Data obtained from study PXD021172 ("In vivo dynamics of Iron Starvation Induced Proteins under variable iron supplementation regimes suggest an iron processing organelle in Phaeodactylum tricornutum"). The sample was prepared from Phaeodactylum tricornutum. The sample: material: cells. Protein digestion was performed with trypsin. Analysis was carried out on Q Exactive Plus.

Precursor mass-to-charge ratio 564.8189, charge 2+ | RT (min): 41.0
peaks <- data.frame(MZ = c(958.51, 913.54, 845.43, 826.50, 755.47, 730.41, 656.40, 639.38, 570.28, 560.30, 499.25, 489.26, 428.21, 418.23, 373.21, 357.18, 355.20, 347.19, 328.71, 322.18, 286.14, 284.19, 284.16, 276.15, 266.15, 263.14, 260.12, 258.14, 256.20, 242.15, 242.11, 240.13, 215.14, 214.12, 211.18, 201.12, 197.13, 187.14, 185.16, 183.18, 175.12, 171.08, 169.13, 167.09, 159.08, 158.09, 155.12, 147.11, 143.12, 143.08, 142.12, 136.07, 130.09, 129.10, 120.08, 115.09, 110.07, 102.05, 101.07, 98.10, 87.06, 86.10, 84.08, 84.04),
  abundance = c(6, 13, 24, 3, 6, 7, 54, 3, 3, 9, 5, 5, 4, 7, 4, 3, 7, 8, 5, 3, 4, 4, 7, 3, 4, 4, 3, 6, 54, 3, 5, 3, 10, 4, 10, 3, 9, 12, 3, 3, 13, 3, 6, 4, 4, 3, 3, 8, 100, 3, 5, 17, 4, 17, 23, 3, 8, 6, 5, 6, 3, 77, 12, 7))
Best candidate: [+57.0215]-LIDGIAAAAEK [probable, 90%]
Modified residues: carbamidomethylation on the N-terminus; Calculated mass: 1127.6186 Da; Mass error: +4.1 ppm; Share of listed intensity explained: 57%; Backbone bonds with an ion: 9 of 10; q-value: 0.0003; Protein match: glutamate-1-semialdehyde 2,1-aminomutase (PTTT1_LOCUS9835, A0A8J9S1V9); Protein positions: 318-328; Measured neutral mass: 1127.623 Da
Annotation:
E-H2O immonium: 84.04
K-NH3 immonium: 84.08
L/I immonium: 86.10
E immonium: 102.05
int AA-CO: 115.09
y1-H2O: 129.10
y1-NH3: 130.09
int AA: 143.08
a1: 143.12
y1: 147.11
int AAA: 214.12
int GIA: 242.15
a2: 256.20
y2-H2O: 258.14
y2: 276.15
b2: 284.19
int IDG: 286.14
y3: 347.19
int DGIA: 357.18
y4: 418.23
y5: 489.26
y6: 560.30
y8: 730.41
y9: 845.43
y10: 958.51